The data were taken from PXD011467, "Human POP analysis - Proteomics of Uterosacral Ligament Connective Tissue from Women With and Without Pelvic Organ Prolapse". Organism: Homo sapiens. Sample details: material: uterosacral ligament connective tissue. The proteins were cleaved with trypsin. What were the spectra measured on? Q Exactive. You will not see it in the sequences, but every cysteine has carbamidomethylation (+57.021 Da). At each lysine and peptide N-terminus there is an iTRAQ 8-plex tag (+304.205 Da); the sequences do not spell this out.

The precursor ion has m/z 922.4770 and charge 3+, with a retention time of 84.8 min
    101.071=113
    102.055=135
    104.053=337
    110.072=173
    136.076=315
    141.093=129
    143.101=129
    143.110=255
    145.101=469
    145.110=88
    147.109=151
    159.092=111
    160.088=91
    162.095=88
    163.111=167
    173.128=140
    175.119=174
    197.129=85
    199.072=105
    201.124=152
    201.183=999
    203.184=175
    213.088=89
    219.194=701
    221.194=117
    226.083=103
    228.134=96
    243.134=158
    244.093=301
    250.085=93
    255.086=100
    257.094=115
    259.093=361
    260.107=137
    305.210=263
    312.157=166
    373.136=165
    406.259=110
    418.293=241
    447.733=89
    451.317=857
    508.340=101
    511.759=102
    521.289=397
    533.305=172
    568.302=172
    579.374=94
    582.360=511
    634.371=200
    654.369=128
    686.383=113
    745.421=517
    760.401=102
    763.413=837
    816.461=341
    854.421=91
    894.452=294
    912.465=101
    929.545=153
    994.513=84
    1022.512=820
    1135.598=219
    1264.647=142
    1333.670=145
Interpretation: TDLEMQIESLNEELAYMK - near certain, 99%
Modifications: only the fixed ones
Monoisotopic mass: 2764.4124 Da
Explained intensity: 57%
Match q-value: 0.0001
Precursor neutral mass: 2764.409 Da
Annotation: 101.07: imm. Q; 102.06: imm. E; 104.05: imm. M; 136.08: imm. Y; 173.13: int(SL-CO); 201.12: int(SL); 226.08: int(NE-H2O); 228.13: int(LN); 243.13: int(LE); 244.09: int(NE); 259.09: int(EE); 260.11: int(MQ); 305.21: whole tag; 373.14: int(NEE); 406.26: b1; 451.32: y1; 521.29: b2; 582.36: y2; 634.37: b3; 745.42: y3; 763.41: b4; 816.46: y4; 894.45: b5; 929.55: y5; 994.51: a6; 1022.51: b6; 1135.60: b7; 1264.65: b8; 1333.67: b9-H2O